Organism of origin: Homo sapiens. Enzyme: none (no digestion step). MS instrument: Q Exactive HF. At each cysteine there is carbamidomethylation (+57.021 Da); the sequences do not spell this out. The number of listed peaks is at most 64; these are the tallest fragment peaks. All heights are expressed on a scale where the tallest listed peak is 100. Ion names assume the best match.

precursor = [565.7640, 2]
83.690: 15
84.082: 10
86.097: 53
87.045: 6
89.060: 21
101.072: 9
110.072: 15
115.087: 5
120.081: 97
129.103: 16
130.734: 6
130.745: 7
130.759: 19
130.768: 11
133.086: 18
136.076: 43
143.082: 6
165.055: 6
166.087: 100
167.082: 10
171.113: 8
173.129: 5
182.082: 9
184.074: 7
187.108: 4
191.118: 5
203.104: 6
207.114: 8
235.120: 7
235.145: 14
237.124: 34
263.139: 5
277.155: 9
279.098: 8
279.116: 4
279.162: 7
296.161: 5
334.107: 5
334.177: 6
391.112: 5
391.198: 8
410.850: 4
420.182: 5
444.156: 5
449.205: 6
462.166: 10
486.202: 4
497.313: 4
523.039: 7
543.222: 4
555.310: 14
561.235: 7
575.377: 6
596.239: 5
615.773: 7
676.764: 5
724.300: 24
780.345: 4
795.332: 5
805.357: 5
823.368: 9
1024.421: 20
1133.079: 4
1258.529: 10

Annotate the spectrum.
166.09: y1 +F, 237.12: y2 +A, 263.14: b2 +YV, 391.20: b3 +Q, 724.30: b6 +SMD, 823.37: b7 +V, 805.36: b7-H2O, 235.15: a2, 115.09: int AA-CO, 143.08: int AA, 171.11: int VA, 334.11: int SMD, 462.17: int QSMD, 101.07: immonium Q, 120.08: immonium F, 136.08: immonium Y

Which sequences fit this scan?
- YVQSMDVAAF (very high, 99%)

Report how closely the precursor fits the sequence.
Against the calculated m/z of 565.7630, the error is +1.8 ppm.